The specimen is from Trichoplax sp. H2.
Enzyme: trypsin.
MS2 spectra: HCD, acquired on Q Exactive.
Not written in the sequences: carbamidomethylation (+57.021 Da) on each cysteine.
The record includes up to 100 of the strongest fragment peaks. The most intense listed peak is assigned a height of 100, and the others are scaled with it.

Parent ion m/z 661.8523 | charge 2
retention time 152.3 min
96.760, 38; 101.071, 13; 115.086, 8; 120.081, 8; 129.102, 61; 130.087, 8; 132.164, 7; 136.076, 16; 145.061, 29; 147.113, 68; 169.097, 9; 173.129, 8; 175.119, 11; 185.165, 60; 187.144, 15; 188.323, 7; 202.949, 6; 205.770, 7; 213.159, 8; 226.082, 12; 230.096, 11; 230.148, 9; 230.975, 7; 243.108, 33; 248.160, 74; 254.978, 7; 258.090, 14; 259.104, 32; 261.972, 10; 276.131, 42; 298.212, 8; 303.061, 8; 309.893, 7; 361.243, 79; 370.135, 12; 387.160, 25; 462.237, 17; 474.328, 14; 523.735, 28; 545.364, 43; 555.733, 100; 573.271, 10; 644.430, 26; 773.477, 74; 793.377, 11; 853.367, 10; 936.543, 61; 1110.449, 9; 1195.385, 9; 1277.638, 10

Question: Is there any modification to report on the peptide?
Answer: No.

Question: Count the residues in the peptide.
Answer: 12 amino acid residues.

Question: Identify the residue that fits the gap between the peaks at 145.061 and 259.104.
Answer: Peak-to-peak difference 114.043; matches asparagine (N), residue mass 114.043.

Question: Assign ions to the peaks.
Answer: y1 = 147.11 | y2 = 248.16 | y3 = 361.24 | y4 = 474.33 | y5 = 545.36 | y6 = 644.43 | y7 = 773.48 | y8 = 936.54 | b2 = 145.06 | b3 = 259.10 | b4 = 387.16 | y1-H2O = 129.10 | y1-NH3 = 130.09 | y2-H2O = 230.15 | b4-NH3 = 370.14 | int. NQ = 243.11 | int. AII = 298.21 | immonium Q = 101.07 | immonium Y = 136.08

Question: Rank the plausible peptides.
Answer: SGNQYEVAIITK
ID confidence: 99%